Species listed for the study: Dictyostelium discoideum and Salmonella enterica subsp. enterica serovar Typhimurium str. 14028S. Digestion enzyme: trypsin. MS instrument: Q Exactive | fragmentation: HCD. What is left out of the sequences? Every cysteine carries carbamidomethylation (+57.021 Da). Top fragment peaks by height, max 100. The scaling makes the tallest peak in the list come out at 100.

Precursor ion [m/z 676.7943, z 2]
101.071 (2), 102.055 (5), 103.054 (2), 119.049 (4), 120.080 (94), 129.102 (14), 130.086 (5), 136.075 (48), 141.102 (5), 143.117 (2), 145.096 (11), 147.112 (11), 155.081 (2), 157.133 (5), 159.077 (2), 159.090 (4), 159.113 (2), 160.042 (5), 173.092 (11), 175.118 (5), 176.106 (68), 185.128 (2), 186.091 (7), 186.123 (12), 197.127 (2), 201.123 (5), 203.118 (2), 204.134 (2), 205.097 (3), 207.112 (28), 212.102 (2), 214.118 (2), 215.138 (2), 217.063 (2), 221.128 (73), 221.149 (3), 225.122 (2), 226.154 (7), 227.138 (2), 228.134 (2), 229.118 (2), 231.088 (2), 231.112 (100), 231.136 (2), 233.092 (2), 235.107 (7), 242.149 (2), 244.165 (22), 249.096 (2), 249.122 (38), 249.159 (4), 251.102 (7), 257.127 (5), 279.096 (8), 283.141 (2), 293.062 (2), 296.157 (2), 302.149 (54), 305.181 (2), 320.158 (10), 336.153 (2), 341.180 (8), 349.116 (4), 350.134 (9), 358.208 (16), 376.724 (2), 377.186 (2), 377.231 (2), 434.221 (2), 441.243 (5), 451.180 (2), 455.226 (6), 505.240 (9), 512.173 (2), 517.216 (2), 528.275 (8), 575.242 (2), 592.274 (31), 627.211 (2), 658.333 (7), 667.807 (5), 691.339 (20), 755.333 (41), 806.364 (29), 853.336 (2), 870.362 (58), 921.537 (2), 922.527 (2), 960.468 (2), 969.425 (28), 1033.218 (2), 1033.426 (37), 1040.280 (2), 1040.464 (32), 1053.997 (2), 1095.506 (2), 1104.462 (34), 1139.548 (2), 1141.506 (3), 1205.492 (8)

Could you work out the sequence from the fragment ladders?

Precursor m/z 676.7943 at 2+ works out to 1351.574 Da neutral mass.

For the y series, read from the C-terminus and start from water plus a proton (19.018):
y1 147.112: +128.094 = K
y2 244.165: +97.053 = P
y3 358.208: +114.043 = N
y4 505.240: +147.032 = M(+15.99)
y5 592.274: +87.034 = S
y6 755.333: +163.059 = Y
y7 870.362: +115.029 = D
y8 1033.426: +163.064 = Y
y9 1104.462: +71.036 = A
Whole peptide (MH+) minus the last y ion: 248.12 = a mass that would fit F + T

b ladder as read from the N-terminus, with a proton (1.007) as the base:
b2 249.122: +248.115 = a mass that would fit F + T
b3 320.158: +71.036 = A

Sequence with mass gaps: <gap 248.115>AYDYSM(ox)NPK.

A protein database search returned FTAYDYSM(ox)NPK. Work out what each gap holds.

The gap of 248.115 is FT, calculated 248.116.
Calculated mass 1351.575 Da; observed 1351.574 Da.

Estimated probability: 99%
Assigned peaks: 231.112 [b2-H2O], 120.080 [Imm-F], 221.128 [a2], 870.362 [y7], 302.149 [b3-H2O], 136.075 [Imm-Y], 755.333 [y6], 249.122 [b2], 1033.426 [y8], 1104.462 [y9], 1040.464 [y9-CH4SO], 592.274 [y5], 806.364 [y7-CH4SO], 969.425 [y8-CH4SO], 207.112 [internal-AY-CO], 244.165 [y2], 691.339 [y6-CH4SO], 358.208 [y3], 129.102 [y1-H2O], 145.096 [internal-TA-CO], 173.092 [internal-TA], 147.112 [y1], 320.158 [b3], 505.240 [y4], 350.134 [internal-AYD], 279.096 [internal-YD], 528.275 [y5-CH4SO], 341.180 [y3-NH3], 251.102 [internal-YS], 226.154 [y2-H2O], 235.107 [internal-AY], 441.243 [y4-CH4SO], 130.086 [y1-NH3], 349.116 [internal-SM(ox)N], 1141.506 [y10-CH4SO], 212.102 [internal-NP], 155.081 [internal-TA-H2O], 451.180 [internal-TAYD], 233.092 [internal-YS-H2O], 575.242 [y5-NH3], 517.216 [y8²⁺], 853.336 [y7-NH3], 336.153 [internal-TAY], 227.138 [y2-NH3]